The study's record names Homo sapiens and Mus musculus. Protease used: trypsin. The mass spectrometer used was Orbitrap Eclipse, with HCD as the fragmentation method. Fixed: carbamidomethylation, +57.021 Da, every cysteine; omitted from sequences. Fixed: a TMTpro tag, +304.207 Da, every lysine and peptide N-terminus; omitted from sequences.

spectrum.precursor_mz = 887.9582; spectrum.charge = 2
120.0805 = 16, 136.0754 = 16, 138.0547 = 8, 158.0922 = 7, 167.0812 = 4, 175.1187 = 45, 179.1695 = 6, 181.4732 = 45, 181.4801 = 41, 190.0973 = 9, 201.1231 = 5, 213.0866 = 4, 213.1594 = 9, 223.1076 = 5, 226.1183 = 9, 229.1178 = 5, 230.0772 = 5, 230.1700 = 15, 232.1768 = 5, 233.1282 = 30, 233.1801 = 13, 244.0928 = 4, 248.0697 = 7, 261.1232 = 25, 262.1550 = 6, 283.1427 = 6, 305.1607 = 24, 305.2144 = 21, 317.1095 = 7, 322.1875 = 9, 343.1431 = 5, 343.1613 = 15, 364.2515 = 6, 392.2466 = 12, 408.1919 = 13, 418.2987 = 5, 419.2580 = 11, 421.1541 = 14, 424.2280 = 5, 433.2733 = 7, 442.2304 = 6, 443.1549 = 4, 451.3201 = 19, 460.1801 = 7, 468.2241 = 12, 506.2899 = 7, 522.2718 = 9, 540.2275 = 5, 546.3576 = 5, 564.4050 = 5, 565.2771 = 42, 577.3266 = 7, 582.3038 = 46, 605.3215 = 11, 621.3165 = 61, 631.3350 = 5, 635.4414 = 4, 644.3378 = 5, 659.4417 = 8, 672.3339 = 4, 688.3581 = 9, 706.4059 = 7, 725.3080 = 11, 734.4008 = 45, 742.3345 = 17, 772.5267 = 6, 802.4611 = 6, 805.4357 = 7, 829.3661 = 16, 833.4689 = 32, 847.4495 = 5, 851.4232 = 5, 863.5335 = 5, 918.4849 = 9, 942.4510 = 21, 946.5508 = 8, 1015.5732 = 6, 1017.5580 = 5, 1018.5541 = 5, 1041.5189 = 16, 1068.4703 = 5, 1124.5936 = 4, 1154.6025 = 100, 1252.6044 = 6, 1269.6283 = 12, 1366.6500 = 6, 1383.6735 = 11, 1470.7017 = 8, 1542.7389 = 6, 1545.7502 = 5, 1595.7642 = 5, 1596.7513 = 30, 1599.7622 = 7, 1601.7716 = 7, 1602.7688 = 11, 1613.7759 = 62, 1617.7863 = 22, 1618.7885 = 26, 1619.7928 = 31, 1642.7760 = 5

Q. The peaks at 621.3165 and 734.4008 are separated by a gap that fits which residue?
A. The residue matching the gap of 113.0843 is leucine or isoleucine (L/I), residue mass 113.0841.

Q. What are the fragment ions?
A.
175.12  y1
322.19  y2
582.30  y4
742.33  y5
829.37  y6
942.45  y7
1041.52  y8
1154.60  y9
1269.63  y10
1383.67  y11
392.25  b1
506.29  b2
621.32  b3
734.40  b4
833.47  b5
946.55  b6
158.09  y1-NH3
305.16  y2-NH3
468.22  y3-NH3
565.28  y4-NH3
725.31  y5-NH3
1252.60  y10-NH3
1366.65  y11-NH3
1015.57  b7-H2O
364.25  a1
706.41  a4
201.12  int. LS
213.16  int. LV
229.12  int. DL
230.08  int. ND
233.13  int. PY-CO
248.07  int. SC
261.12  int. PY
343.16  int. NDL
408.19  int. PYF
421.15  int. CPY
442.23  int. NDLV
120.08  Imm-F
136.08  Imm-Y
305.21  tag ion

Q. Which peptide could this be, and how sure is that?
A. SNDLVLSCPYFR - very high

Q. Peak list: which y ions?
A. y1, y2, y4, y5, y6, y7, y8, y9, y10 and y11.

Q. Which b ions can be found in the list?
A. b1, b2, b3, b4, b5 and b6.

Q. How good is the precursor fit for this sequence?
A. From the calculated m/z, 887.9595, an error of -1.5 ppm follows.

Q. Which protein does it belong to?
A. Signal-induced proliferation-associated 1-like protein 2 (SIPA1L2, Q9P2F8, Homo sapiens), residues 402 to 413; the same sequence is also encoded elsewhere (other genes: 1).